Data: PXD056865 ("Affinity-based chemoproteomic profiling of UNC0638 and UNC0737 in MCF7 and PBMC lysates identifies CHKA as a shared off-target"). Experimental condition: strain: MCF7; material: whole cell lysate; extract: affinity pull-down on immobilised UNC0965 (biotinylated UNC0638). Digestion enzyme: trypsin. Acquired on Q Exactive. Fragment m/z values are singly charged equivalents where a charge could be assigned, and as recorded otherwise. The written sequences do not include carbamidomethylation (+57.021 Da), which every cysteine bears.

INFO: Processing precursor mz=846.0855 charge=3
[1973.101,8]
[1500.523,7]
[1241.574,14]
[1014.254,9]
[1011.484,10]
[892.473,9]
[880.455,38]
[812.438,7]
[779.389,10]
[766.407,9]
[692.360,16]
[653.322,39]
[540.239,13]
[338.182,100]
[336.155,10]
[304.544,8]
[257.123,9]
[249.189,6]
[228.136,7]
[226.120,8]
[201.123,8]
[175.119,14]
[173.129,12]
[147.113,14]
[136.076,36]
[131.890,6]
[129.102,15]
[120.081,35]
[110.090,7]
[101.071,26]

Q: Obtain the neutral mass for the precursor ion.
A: 2535.235 Da [(m/z − 1.00728) × 3].

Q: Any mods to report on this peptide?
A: Negative.

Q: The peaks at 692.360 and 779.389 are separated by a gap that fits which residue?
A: It works out to 87.029, which fits serine (S) (residue mass 87.032).

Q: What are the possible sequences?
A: DKTAYISIQQFTEMNLLSDYR [confident]

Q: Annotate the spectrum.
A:
- 175.12: y1
- 338.18: y2
- 540.24: y4
- 653.32: y5
- 766.41: y6
- 880.46: y7
- 1011.48: y8
- 1241.57: y10
- 692.36: b6
- 779.39: b7
- 892.47: b8
- 226.12: b2-H2O
- 173.13: internal IS-CO
- 201.12: internal IS
- 257.12: internal QQ
- 336.16: internal TAY
- 101.07: imm Q
- 120.08: imm F
- 136.08: imm Y

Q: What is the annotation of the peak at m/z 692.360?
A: The peak at m/z 692.360 is the ion b6, which here means the first 6 residues (DKTAYI), charge 1+.

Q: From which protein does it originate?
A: Box C/D snoRNA protein 1 (ZNHIT6, Q9NWK9), residues 259 to 279.

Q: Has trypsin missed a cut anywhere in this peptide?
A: Missed sites: 1, after K2.